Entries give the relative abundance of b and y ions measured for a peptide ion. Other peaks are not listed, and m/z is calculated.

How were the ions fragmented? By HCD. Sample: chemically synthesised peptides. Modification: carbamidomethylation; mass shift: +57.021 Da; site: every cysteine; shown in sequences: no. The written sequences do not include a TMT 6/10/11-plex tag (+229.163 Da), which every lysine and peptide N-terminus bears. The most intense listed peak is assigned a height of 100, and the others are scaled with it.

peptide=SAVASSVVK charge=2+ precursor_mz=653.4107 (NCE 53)
(317.2022, 90) "b1"
(376.2757, 40) "y1"
(388.2393, 100) "b2"
(475.3441, 16) "y2"
(487.3078, 49) "b3"
(558.3448, 40) "b4"
(645.3769, 22) "b5"
(732.4089, 13) "b6"

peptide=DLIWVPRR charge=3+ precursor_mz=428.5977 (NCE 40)
(175.1190, 71) "y1"
(214.6400, 11) "y3²⁺"
(264.1743, 3) "y4²⁺"
(331.2201, 2) "y2"
(345.1971, 75) "b1"
(357.2139, 6) "y5²⁺"
(413.7560, 3) "y6²⁺"
(428.2728, 29) "y3"
(458.2812, 100) "b2"
(470.2980, 6) "y7²⁺"
(527.3412, 6) "y4"
(571.3653, 70) "b3"
(713.4205, 9) "y5"
(757.4446, 8) "b4"
(856.5130, 2) "b5"

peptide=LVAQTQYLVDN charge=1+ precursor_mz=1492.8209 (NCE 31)
(343.2543, 54) "b1"
(442.3227, 83) "b2"
(513.3598, 55) "b3"
(641.4184, 88) "b4"
(742.4661, 54) "b5"
(870.5247, 96) "b6"
(1033.5880, 100) "b7"
(1146.6720, 72) "b8"
(1245.7405, 28) "b9"
(1360.7673, 21) "b10"

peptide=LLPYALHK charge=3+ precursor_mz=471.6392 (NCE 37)
(257.1710, 61) "y2²⁺"
(313.7130, 7) "y3²⁺"
(343.2543, 27) "b1"
(349.2315, 2) "y4²⁺"
(376.2757, 70) "y1"
(430.7632, 1) "y5²⁺"
(456.3383, 100) "b2"
(479.2896, 5) "y6²⁺"
(513.3347, 58) "y2"
(553.3911, 4) "b3"
(626.4187, 13) "y3"
(697.4558, 7) "y4"
(716.4544, 37) "b4"
(787.4915, 32) "b5"
(860.5192, 2) "y5"
(900.5756, 7) "b6"
(957.5719, 2) "y6"